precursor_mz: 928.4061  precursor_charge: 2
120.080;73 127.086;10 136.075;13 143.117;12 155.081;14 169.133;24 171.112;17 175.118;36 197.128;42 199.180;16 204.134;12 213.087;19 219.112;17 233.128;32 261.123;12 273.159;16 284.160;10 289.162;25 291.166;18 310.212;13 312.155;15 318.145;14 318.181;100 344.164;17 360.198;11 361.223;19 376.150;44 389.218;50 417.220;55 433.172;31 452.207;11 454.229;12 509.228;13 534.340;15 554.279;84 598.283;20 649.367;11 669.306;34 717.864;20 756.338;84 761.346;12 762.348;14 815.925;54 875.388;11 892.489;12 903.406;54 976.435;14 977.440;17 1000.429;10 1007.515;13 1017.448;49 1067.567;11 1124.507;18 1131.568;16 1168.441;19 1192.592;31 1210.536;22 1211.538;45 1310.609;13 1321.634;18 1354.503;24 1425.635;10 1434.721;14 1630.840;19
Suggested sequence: GLFAIGEC(+47.98)NFSDHGANR
Match probability: 0.90
Other contenders: -
Molecular formula: C77H114N24O28S | Share of listed intensity explained: 50% | Protein: succinate dehydrogenase (sdhA, A0A0S3UKA6) | Protein positions: 439-455 | Taxon: Prevotella intermedia | Residues whose order the peaks leave open: G1-L2, G6-E7
Marked peaks: 175.118 y1; 289.162 y2; 360.198 y3; 417.220 y4; 554.279 y5; 669.306 y6; 756.338 y7; 903.406 y8; 452.207 y8^2+; 1017.448 y9; 509.228 y9^2+; 1168.441 y10; 1354.503 y12; 171.112 b2; 318.181 b3; 389.218 b4; 1000.429 y9-NH3; 143.117 a2; 361.223 a4; 219.112 internal FA; 120.080 imm(F)

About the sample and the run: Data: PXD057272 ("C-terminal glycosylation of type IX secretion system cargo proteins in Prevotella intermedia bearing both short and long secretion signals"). The biological source of the sample is Prevotella intermedia ATCC 25611 = DSM 20706. Conditions of this sample: strain: ATCC 25611; medium: brain-heart infusion and tryptic soy broth with hemin, vitamin K and cysteine; time: 24 h growth. Proteins were proteolysed with trypsin. Instrument used: Orbitrap Fusion Lumos.